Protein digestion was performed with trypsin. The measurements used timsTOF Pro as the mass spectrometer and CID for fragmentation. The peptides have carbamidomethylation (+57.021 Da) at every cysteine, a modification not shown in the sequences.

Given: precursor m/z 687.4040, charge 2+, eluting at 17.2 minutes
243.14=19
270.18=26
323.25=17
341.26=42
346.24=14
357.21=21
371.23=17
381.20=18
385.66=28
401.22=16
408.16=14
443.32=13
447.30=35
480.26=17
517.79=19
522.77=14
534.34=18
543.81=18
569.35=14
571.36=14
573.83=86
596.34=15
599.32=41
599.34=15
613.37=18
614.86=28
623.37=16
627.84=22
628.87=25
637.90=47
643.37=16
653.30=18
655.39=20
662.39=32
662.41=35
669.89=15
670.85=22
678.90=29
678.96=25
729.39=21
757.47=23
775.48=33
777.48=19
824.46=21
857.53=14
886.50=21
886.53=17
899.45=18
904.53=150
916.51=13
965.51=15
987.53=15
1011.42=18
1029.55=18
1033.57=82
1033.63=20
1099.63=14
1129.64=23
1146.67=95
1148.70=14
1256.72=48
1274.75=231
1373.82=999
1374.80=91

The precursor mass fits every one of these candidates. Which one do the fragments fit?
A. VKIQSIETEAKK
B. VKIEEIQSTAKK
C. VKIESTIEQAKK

VKIEEIQSTAKK, option B.

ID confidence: secure
Peak annotations: b3-H2O at 323.25 | b3 at 341.26 | y3 at 346.24 | internal KIE at 371.23 | y4 at 447.30 | y5 at 534.34 | y10^2 at 573.83 | b5 at 599.34 | y11-H2O^2 at 628.87 | y6 at 662.39 | precursor-NH3^2 at 678.90 | y7-H2O at 757.47 | y7 at 775.48 | y8-H2O at 886.50 | y8 at 904.53 | y9 at 1033.57 | b10 at 1099.63 | y10-NH3 at 1129.64 | y10 at 1146.67 | y11-H2O at 1256.72 | y11 at 1274.75 | precursor at 1373.82